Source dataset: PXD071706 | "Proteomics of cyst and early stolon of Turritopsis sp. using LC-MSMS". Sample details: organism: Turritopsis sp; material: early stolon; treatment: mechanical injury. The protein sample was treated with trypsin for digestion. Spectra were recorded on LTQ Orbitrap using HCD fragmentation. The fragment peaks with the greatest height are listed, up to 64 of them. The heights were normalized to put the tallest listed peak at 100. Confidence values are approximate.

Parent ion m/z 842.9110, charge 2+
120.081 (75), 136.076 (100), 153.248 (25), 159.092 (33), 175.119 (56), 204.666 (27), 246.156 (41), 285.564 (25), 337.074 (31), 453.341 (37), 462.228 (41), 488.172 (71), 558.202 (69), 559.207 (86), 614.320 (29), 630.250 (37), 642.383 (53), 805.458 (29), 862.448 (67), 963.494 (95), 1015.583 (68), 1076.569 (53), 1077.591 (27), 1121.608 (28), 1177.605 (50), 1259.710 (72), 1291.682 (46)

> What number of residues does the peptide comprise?
14 residues in total.

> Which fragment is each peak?
136.076 -> immonium Y, 159.092 -> immonium W, 175.119 -> y1, 246.156 -> y2, 462.228 -> y4, 862.448 -> y7, 963.494 -> y8, 1076.569 -> y9, 1177.605 -> y10, 1291.682 -> y11

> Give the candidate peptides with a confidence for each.
ETYNTLTTWLTDAR, probability 0.99

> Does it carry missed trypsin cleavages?
There are none.

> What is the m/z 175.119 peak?
m/z 175.119 is due to y1, that is, the last residue (R), charge 1+.

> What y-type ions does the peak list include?
y1, y2, y4, y7, y8, y9, y10 and y11.

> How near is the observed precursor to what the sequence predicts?
With a calculated m/z of 842.9125, the error comes to -1.8 ppm.